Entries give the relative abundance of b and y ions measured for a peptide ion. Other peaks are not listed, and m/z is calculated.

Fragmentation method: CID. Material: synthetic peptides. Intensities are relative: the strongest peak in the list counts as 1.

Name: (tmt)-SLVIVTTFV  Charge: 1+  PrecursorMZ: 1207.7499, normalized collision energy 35
(1090.671,0.191) <b_8>
(943.603,0.353) <b_7>
(842.555,0.632) <b_6>
(741.507,1.000) <b_5>
(642.439,0.735) <b_4>
(529.355,0.485) <b_3>
(430.286,0.162) <b_2>

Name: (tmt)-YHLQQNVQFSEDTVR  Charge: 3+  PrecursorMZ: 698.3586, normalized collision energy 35
(1322.634,0.062) <y_11>
(1240.664,0.012) <b_8>
(1194.575,0.150) <y_10>
(1112.605,0.112) <b_7>
(1080.532,0.225) <y_9>
(1013.537,0.062) <b_6>
(981.464,0.975) <y_8>
(959.978,0.012) <b_14^2>
(910.444,0.038) <b_13^2>
(899.494,0.112) <b_5>
(859.920,0.175) <b_12^2>
(853.405,1.000) <y_7>
(850.921,0.038) <y_14^2>
(802.407,0.062) <b_11^2>
(782.392,0.062) <y_13^2>
(771.435,0.413) <b_4>
(737.886,0.062) <b_10^2>
(725.850,0.038) <y_12^2>
(706.337,0.513) <y_6>
(661.820,0.050) <y_11^2>
(643.377,0.387) <b_3>
(620.835,0.675) <b_8^2>
(619.305,0.150) <y_5>
(556.806,1.000) <b_7^2>
(540.770,0.038) <y_9^2>
(530.292,0.400) <b_2>
(507.272,0.812) <b_6^2>
(491.235,0.062) <y_8^2>
(490.262,0.162) <y_4>
(450.250,0.337) <b_5^2>
(427.206,0.012) <y_7^2>
(393.234,0.062) <b_1>
(386.221,0.387) <b_4^2>
(375.235,0.137) <y_3>
(322.192,0.025) <b_3^2>
(274.187,0.012) <y_2>
(265.650,0.012) <b_2^2>

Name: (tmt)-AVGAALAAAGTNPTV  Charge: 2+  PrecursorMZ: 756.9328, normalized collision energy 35
(1212.658,0.040) <y_14>
(1197.679,1.000) <b_12>
(1113.590,0.040) <y_13>
(1083.636,0.390) <b_11>
(1056.568,0.010) <y_12>
(985.531,0.030) <y_11>
(982.588,0.110) <b_10>
(925.567,0.760) <b_9>
(914.494,0.060) <y_10>
(854.530,0.830) <b_8>
(801.410,0.130) <y_9>
(783.493,0.430) <b_7>
(730.373,0.390) <y_8>
(712.456,0.260) <b_6>
(659.336,0.520) <y_7>
(599.371,0.260) <b_5>
(588.299,0.360) <y_6>
(531.277,0.030) <y_5>
(528.334,0.050) <b_4>
(457.297,0.010) <b_3>
(430.230,0.190) <y_4>
(400.276,0.040) <b_2>
(316.187,0.540) <y_3>
(301.207,0.030) <b_1>
(219.134,0.010) <y_2>

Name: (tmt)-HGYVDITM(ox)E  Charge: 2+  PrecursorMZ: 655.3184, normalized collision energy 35
(1015.541,0.544) <b_7>
(943.408,0.051) <y_8>
(914.493,1.000) <b_6>
(886.386,0.025) <y_7>
(801.409,0.342) <b_5>
(723.323,0.063) <y_6>
(686.382,0.354) <b_4>
(587.314,0.114) <b_3>
(581.792,0.494) <b_8^2>
(509.228,0.127) <y_4>
(508.274,0.203) <b_7^2>
(457.750,0.089) <b_6^2>
(424.251,0.013) <b_2>
(401.208,0.127) <b_5^2>
(396.144,0.494) <y_3>
(367.229,0.063) <b_1>
(295.096,0.291) <y_2>

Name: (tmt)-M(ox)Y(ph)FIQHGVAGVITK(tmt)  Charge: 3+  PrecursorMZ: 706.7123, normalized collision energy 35
(1238.742,0.020) <y_10>
(1145.505,0.040) <b_6>
(1110.683,0.020) <y_9>
(1008.446,0.290) <b_5>
(973.624,0.330) <y_8>
(916.603,0.140) <y_7>
(880.388,0.100) <b_4>
(871.931,0.050) <b_13^2>
(821.407,0.400) <b_12^2>
(817.534,0.780) <y_6>
(767.304,0.040) <b_3>
(764.865,0.720) <b_11^2>
(749.951,0.020) <y_12^2>
(746.497,0.670) <y_5>
(715.331,0.490) <b_10^2>
(689.476,0.390) <y_4>
(686.820,1.000) <b_9^2>
(676.417,0.090) <y_11^2>
(651.301,0.590) <b_8^2>
(620.235,0.060) <b_2>
(619.875,0.350) <y_10^2>
(601.767,0.310) <b_7^2>
(590.407,0.680) <y_3>
(573.256,0.250) <b_6^2>
(555.845,0.140) <y_9^2>
(487.316,0.010) <y_8^2>
(477.323,0.440) <y_2>
(377.206,0.080) <b_1>
(376.276,0.280) <y_1>
(345.242,0.040) <y_4^2>

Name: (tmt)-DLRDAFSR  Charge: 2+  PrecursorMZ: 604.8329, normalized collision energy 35
(1034.547,0.040) <b_7>
(864.469,0.250) <y_7>
(729.409,0.330) <b_4>
(614.382,0.030) <b_3>
(517.777,0.050) <b_7^2>
(480.257,0.410) <y_4>
(474.261,0.010) <b_6^2>
(458.281,0.010) <b_2>
(432.738,1.000) <y_7^2>
(409.219,0.010) <y_3>
(376.196,0.010) <y_6^2>
(365.208,0.020) <b_4^2>
(345.197,0.330) <b_1>
(175.119,0.010) <y_1>

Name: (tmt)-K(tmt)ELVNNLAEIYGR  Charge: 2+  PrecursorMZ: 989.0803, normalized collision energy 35
(1803.042,0.110) <b_12>
(1746.020,0.020) <b_11>
(1582.957,0.080) <b_10>
(1469.873,0.280) <b_9>
(1390.733,0.270) <y_12>
(1340.830,0.110) <b_8>
(1269.793,0.120) <b_7>
(1261.690,0.300) <y_11>
(1156.709,0.120) <b_6>
(1148.606,0.200) <y_10>
(1049.537,0.250) <y_9>
(1042.666,0.120) <b_5>
(935.495,0.110) <y_8>
(928.623,0.240) <b_4>
(902.024,0.160) <b_12^2>
(873.514,0.070) <b_11^2>
(829.555,0.190) <b_3>
(821.452,0.080) <y_7>
(791.982,0.300) <b_10^2>
(735.440,1.000) <b_9^2>
(716.471,0.270) <b_2>
(708.367,0.110) <y_6>
(670.919,0.320) <b_8^2>
(637.330,0.070) <y_5>
(635.400,0.260) <b_7^2>
(587.428,0.250) <b_1>
(578.858,0.230) <b_6^2>
(508.288,0.250) <y_4>
(411.229,0.020) <y_7^2>
(395.204,0.050) <y_3>

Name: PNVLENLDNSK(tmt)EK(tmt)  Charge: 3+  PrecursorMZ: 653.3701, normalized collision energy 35
(931.025,0.140) <y_12^2>
(895.452,0.040) <b_8>
(874.004,0.540) <y_11^2>
(824.470,1.000) <y_10^2>
(791.917,0.030) <b_12^2>
(780.425,0.040) <b_7>
(767.927,0.840) <y_9^2>
(727.396,0.040) <b_11^2>
(703.406,0.630) <y_8^2>
(667.341,0.010) <b_6>
(646.385,0.120) <y_7^2>
(589.843,0.520) <y_6^2>
(553.298,0.080) <b_5>
(532.329,0.230) <y_5^2>
(505.318,0.080) <y_2>
(475.308,0.090) <y_4^2>
(431.792,0.040) <y_3^2>
(424.255,0.050) <b_4>
(376.276,0.050) <y_1>
(311.171,0.170) <b_3>
(212.103,0.130) <b_2>